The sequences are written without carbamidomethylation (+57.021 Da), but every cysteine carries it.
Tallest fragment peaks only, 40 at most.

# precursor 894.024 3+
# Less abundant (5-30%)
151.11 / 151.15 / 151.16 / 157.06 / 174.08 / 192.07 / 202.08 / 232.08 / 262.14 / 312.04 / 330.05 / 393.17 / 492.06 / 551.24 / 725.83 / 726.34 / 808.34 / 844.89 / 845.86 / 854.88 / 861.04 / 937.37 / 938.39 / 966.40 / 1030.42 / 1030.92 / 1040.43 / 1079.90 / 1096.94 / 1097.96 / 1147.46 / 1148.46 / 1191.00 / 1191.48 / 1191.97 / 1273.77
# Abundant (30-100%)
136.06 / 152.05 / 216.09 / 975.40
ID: not identified
Neutral mass: 2679.050 Da

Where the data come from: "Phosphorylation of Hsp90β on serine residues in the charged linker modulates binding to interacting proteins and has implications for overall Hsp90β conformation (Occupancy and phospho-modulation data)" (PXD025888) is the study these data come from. Organism(s): Homo sapiens. Instrument | Orbitrap Fusion.